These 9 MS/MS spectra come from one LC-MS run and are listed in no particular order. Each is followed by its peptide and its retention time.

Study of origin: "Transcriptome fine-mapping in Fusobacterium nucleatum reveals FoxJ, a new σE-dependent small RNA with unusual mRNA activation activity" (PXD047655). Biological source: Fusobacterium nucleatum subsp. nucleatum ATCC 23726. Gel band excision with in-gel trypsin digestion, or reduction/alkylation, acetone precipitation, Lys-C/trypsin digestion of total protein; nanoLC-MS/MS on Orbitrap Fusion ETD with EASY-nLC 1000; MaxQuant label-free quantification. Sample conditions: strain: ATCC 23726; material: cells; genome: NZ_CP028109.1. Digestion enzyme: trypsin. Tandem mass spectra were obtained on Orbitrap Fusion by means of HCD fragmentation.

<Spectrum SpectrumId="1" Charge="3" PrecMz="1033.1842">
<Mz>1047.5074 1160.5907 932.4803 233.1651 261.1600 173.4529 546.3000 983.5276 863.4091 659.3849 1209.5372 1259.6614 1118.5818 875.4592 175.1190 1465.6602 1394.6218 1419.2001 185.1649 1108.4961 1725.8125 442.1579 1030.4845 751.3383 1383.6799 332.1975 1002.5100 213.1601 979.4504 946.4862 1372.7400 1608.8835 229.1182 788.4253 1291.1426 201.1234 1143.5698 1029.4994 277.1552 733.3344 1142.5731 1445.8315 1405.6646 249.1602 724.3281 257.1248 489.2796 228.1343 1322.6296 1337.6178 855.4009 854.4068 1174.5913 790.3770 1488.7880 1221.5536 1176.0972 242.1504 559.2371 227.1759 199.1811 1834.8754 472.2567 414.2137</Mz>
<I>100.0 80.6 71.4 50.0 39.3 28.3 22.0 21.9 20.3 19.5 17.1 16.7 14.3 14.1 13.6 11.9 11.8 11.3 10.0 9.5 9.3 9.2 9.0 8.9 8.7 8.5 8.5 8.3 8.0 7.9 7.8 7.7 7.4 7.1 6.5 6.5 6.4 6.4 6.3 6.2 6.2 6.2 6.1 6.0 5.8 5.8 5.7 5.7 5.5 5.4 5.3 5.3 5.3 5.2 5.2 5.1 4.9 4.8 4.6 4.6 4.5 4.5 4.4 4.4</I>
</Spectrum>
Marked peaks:
- 175.12: y1
- 489.28: y5
- 546.30: y6
- 659.38: y7
- 788.43: y8
- 875.46: y9
- 932.48: y10
- 1047.51: y11
- 1160.59: y12
- 1259.66: y13
- 1372.74: y14
- 1118.58: y21^2
- 1176.10: y22^2
- 1291.14: y24^2
- 1383.68: y26^2
- 1419.20: y27^2
- 261.16: b2
- 332.20: b3
- 1725.81: b15
- 863.41: b15^2
- 472.26: y5-NH3
- 1029.50: y11-H2O
- 1030.48: y11-NH3
- 1142.57: y12-H2O
- 1143.57: y12-NH3
- 854.41: b15-H2O^2
- 233.17: a2
- 185.16: int(LV-CO)
- 201.12: int(SI)
- 213.16: int(LV)
- 228.13: int(IGG)
- 229.12: int(DI)
- 242.15: int(LAG)
- 257.12: int(AGQ)
Rank 1: FLAGQTEDIRTNTYDLVLN[Deamidated]GSEIGGGSIR
Conf.: confident, 99%
Alternative assignments: none
Retention time: 98.9 min

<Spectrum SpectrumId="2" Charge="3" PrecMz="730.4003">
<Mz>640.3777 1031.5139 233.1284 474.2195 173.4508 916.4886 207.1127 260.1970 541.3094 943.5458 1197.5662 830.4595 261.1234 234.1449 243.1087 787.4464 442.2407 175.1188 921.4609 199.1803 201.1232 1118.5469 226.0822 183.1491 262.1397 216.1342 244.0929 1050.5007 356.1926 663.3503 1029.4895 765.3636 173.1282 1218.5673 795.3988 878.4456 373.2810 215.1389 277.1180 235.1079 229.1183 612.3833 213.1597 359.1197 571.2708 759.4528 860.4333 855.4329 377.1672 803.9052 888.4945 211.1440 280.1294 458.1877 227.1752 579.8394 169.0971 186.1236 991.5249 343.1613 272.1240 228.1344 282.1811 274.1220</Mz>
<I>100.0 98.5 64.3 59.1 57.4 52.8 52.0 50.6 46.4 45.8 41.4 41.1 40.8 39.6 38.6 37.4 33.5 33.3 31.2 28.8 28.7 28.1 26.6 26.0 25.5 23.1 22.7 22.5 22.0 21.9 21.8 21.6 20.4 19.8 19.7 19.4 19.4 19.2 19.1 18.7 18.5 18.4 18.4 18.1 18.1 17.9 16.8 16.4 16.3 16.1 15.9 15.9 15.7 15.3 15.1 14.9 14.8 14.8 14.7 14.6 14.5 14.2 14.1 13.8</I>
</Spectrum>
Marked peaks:
- 260.20: y2
- 373.28: y3
- 830.46: y7
- 943.55: y8
- 579.84: y10^2
- 442.24: b4
- 541.31: b5
- 640.38: b6
- 787.45: b7
- 916.49: b8
- 1031.51: b9
- 1118.55: b10
- 795.40: b14^2
- 612.38: a6
- 759.45: a7
- 888.49: a8
- 272.12: int(GDV)
- 343.16: int(DQV)
- 359.12: int(DDQ)
- 458.19: int(DDQV)
Rank 1: LRGDVVFEN[Deamidated]SKIDDQVLLK
Conf.: confident, 99%
Alternative assignments: none
Retention time: 85.8 min

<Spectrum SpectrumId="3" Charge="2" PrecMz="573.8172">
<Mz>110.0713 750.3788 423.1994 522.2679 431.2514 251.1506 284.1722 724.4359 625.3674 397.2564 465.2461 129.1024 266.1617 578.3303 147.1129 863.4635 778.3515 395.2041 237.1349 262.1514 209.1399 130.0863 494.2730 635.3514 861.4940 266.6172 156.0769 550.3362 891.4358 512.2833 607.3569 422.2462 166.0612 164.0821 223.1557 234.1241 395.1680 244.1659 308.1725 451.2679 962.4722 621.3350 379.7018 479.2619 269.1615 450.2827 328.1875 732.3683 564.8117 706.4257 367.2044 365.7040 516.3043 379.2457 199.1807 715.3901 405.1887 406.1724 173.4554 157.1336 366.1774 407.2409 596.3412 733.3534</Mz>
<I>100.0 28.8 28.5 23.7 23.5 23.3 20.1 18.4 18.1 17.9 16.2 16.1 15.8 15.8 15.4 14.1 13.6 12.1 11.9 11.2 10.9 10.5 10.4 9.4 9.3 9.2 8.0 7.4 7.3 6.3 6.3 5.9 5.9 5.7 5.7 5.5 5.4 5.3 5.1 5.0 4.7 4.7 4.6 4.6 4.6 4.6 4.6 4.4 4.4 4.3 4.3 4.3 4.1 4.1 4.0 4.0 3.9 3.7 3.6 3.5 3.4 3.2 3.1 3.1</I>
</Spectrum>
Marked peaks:
- 147.11: y1
- 284.17: y2
- 397.26: y3
- 512.28: y4
- 625.37: y5
- 724.44: y6
- 861.49: y7
- 431.25: y7^2
- 516.30: y9^2
- 423.20: b4
- 522.27: b5
- 635.35: b6
- 750.38: b7
- 863.46: b8
- 129.10: y1-H2O
- 130.09: y1-NH3
- 266.16: y2-H2O
- 379.25: y3-H2O
- 494.27: y4-H2O
- 607.36: y5-H2O
- 706.43: y6-H2O
- 422.25: y7-H2O^2
- 405.19: b4-H2O
- 406.17: b4-NH3
- 732.37: b7-H2O
- 733.35: b7-NH3
- 395.20: a4
- 564.81: precursor-H2O^2
- 209.14: int(HV-CO)
- 223.16: int(IH-CO)
- 237.13: int(HV)
- 251.15: int(IH)
- 308.17: int(GIH)
- 328.19: int(VID)
- 366.18: int(DLH)
- 407.24: int(GIHV)
- 465.25: int(HVID)
- 479.26: int(IDLH)
- 110.07: H immonium
Rank 1: N[Deamidated]GIHVIDLHK
Conf.: confident, 99%
Alternative assignments: none
Retention time: 63.1 min

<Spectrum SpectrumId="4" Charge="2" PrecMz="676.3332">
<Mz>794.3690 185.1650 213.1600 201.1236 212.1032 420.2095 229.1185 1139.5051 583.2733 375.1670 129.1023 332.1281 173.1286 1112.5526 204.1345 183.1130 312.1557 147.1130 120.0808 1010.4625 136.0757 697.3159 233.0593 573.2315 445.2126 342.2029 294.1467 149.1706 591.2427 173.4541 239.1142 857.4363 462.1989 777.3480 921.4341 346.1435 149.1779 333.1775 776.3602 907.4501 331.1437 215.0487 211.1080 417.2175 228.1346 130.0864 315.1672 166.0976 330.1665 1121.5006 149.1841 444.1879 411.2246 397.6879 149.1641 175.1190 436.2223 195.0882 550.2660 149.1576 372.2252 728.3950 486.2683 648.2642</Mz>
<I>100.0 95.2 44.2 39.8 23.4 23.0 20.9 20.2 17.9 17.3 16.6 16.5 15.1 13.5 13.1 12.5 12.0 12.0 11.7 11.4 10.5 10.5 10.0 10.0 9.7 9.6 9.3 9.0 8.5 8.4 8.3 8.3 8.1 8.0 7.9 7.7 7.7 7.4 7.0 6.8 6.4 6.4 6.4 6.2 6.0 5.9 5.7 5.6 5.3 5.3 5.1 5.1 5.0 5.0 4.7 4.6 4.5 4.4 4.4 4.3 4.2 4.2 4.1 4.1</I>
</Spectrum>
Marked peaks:
- 147.11: y1
- 204.13: y2
- 333.18: y3
- 420.21: y4
- 583.27: y5
- 697.32: y6
- 794.37: y7
- 397.69: y7^2
- 907.45: y8
- 1010.46: y9
- 1139.51: y10
- 213.16: b2
- 342.20: b3
- 445.21: b4
- 129.10: y1-H2O
- 130.09: y1-NH3
- 315.17: y3-H2O
- 776.36: y7-H2O
- 777.35: y7-NH3
- 1121.50: y10-H2O
- 185.17: a2
- 417.22: a4
- 201.12: int(VE-CO)
- 211.11: int(VE-H2O)
- 212.10: int(PN)
- 215.05: int(EC-H2O)
- 229.12: int(VE)
- 233.06: int(EC)
- 332.13: int(VEC)
- 346.14: int(ECI)
- 375.17: int(PNY)
- 462.20: int(PNYS)
- 591.24: int(PNYSE)
- 648.26: int(PNYSEG)
- 136.08: Y immonium
Rank 1: IVECIPNYSEGK
Conf.: confident, 99%
Alternative assignments: none
Retention time: 68.5 min

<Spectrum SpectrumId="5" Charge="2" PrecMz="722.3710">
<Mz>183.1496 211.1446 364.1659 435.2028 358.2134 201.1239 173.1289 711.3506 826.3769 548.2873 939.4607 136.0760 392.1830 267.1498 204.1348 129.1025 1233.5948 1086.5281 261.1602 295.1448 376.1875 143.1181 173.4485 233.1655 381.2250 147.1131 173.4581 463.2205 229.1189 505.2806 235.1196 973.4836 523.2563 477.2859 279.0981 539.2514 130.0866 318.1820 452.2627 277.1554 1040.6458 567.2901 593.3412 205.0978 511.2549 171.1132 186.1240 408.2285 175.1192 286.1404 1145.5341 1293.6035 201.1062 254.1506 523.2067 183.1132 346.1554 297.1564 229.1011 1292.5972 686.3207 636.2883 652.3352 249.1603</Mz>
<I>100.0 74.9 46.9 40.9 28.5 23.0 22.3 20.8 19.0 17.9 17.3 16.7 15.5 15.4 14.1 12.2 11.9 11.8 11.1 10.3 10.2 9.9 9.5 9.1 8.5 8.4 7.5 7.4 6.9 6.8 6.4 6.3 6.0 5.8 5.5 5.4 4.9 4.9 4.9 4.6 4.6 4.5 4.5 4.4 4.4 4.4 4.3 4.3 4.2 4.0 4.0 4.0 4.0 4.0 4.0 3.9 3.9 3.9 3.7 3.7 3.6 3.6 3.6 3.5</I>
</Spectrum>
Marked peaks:
- 147.11: y1
- 204.13: y2
- 364.17: y3
- 435.20: y4
- 548.29: y5
- 711.35: y6
- 826.38: y7
- 939.46: y8
- 1086.53: y9
- 1233.59: y10
- 211.14: b2
- 358.21: b3
- 505.28: b4
- 129.10: y1-H2O
- 130.09: y1-NH3
- 186.12: y2-H2O
- 346.16: y3-H2O
- 183.15: a2
- 477.29: a4
- 201.12: int(LD-CO)
- 229.12: int(LD)
- 233.17: int(LF-CO)
- 249.16: int(YL-CO)
- 261.16: int(LF)
- 267.15: int(FF-CO)
- 277.16: int(YL)
- 279.10: int(DY)
- 295.14: int(FF)
- 376.19: int(FLD)
- 392.18: int(LDY)
- 408.23: int(LFF)
- 463.22: int(DYLA)
- 523.26: int(FFLD)
- 539.25: int(FLDY)
- 136.08: Y immonium
Rank 1: PLFFLDYLAC[Carbamidomethyl]GK
Conf.: probable, 90%
Alternative assignments: PLFFLDYIAC[Carbamidomethyl]GK (unlikely, 5%)
Retention time: 129.7 min

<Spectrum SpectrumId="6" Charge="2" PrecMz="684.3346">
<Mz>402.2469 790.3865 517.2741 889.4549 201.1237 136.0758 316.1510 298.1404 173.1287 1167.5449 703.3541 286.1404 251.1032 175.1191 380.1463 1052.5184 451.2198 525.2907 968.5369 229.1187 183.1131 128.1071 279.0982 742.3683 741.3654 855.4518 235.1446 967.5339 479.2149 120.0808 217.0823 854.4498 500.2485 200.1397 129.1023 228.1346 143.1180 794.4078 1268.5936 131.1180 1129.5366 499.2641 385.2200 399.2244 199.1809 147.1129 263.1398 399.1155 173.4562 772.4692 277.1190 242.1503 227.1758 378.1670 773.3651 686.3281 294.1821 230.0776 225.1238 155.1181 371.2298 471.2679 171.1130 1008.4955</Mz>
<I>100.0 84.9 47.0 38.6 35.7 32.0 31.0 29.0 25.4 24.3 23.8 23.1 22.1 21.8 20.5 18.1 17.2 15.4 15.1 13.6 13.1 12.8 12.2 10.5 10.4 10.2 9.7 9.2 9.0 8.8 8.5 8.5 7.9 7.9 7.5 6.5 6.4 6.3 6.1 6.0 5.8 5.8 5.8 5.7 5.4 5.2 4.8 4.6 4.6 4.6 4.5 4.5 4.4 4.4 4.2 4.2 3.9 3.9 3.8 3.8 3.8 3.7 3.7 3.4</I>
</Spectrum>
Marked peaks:
- 175.12: y1
- 402.25: y4
- 517.27: y5
- 703.35: y6
- 790.39: y7
- 889.45: y8
- 1052.52: y9
- 1167.54: y10
- 1268.59: y11
- 201.12: b2
- 316.15: b3
- 479.21: b4
- 385.22: y4-NH3
- 500.25: y5-NH3
- 686.33: y6-NH3
- 773.37: y7-NH3
- 183.11: b2-H2O
- 298.14: b3-H2O
- 173.13: a2
- 451.22: a4
- 143.12: int(GL-CO)
- 171.11: int(GL)
- 217.08: int(TD)
- 228.13: int(GGL)
- 230.08: int(N[Deamidated]GG)
- 235.14: int(YV-CO)
- 251.10: int(DY-CO)
- 263.14: int(YV)
- 279.10: int(DY)
- 378.17: int(DYV)
- 380.15: int(TDY)
- 136.08: Y immonium
Rank 1: VTDYVSWN[Deamidated]GGLR
Conf.: confident, 99%
Alternative assignments: none
Retention time: 82.4 min

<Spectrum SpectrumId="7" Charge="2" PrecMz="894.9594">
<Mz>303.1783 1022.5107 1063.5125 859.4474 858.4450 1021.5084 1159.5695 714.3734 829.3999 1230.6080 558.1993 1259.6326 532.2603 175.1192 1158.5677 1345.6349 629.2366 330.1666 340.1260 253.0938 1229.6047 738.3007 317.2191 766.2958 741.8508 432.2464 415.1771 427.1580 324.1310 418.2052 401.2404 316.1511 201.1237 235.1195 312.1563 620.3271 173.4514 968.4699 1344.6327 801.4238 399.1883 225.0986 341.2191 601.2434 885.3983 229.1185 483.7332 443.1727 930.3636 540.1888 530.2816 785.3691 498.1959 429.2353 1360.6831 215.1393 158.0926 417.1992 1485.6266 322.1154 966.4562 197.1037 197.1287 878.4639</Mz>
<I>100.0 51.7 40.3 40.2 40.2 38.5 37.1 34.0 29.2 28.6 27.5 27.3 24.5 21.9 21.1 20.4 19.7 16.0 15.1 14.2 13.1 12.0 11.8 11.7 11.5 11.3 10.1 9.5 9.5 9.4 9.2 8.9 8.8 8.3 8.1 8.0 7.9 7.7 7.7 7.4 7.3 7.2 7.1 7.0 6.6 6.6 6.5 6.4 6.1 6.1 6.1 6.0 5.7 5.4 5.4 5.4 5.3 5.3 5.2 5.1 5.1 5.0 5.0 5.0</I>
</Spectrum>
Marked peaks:
- 341.22: y3
- 714.37: y6
- 829.40: y7
- 966.46: y8
- 483.73: y8^2
- 1063.51: y9
- 532.26: y9^2
- 1259.63: y11
- 1360.68: y12
- 215.14: b2
- 330.17: b3
- 429.24: b4
- 530.28: b5
- 197.13: b2-H2O
- 312.16: b3-H2O
- 401.24: a4
- 316.15: int(TDV)
- 417.20: int(TDVT)
Rank 1: ITDVTPVPHN[Deamidated]GC[Carbamidomethyl]RPPK
Conf.: confident, 99%
Alternative assignments: none
Retention time: 46.6 min

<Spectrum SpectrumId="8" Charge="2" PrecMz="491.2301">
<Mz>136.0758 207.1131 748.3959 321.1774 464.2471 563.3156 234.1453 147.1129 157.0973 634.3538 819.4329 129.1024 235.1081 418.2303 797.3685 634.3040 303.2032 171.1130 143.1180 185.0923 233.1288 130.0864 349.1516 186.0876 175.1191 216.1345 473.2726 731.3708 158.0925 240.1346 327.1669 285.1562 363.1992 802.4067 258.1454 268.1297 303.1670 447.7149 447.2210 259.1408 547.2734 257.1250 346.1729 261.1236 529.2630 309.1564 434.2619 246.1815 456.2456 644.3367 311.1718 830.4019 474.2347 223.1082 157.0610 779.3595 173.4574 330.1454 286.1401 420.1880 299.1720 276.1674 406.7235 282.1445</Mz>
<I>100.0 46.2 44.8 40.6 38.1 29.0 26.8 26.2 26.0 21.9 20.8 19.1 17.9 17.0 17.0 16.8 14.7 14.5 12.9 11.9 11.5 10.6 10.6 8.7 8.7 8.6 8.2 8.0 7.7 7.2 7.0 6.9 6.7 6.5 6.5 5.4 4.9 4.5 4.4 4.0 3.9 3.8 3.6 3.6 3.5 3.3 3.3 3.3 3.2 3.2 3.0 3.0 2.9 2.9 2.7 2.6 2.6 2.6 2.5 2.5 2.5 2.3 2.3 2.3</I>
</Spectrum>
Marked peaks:
- 147.11: y1
- 246.18: y2
- 303.20: y3
- 418.23: y4
- 547.27: y5
- 634.30: y6
- 797.37: y7
- 447.71: y8^2
- 185.09: b2
- 129.10: y1-H2O
- 130.09: y1-NH3
- 529.26: y5-H2O
- 779.36: y7-H2O
- 330.15: b3-H2O
- 157.10: a2
- 136.08: Y immonium
Rank 1: SPYSEN[Deamidated]GVK
Conf.: confident, 99%
Alternative assignments: none
Retention time: 32.8 min

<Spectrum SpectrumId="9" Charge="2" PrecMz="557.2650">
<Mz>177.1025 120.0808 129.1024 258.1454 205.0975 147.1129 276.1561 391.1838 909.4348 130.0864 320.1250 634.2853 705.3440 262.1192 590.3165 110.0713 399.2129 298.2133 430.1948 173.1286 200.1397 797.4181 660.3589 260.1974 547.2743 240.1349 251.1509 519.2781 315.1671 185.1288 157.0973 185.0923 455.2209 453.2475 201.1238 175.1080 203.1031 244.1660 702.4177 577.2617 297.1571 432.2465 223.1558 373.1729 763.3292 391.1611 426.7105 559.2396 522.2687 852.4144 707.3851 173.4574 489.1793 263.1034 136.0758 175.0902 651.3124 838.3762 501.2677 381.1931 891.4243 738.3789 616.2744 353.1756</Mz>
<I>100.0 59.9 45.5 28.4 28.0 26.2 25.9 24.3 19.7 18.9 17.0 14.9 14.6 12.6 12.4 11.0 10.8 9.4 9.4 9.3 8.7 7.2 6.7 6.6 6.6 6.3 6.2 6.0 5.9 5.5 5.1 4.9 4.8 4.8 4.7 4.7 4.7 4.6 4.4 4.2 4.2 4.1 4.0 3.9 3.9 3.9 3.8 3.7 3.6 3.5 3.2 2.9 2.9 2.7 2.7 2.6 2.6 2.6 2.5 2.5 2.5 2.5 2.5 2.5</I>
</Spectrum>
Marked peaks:
- 147.11: y1
- 276.16: y2
- 391.18: y3
- 519.28: y4
- 590.32: y5
- 705.34: y6
- 353.18: y6^2
- 852.41: y7
- 426.71: y7^2
- 909.43: y8
- 455.22: y8^2
- 205.10: b2
- 262.12: b3
- 838.38: b8
- 129.10: y1-H2O
- 130.09: y1-NH3
- 258.15: y2-H2O
- 373.17: y3-H2O
- 501.27: y4-H2O
- 891.42: y8-H2O
- 177.10: a2
- 200.14: int(AK)
- 263.10: int(FD)
- 315.17: int(DAK)
- 320.13: int(GFD)
- 391.16: int(GFDA)
- 430.19: int(DAKN[Deamidated])
- 120.08: F immonium
Rank 1: GFGFDAKN[Deamidated]EK
Conf.: confident, 99%
Alternative assignments: none
Retention time: 51.2 min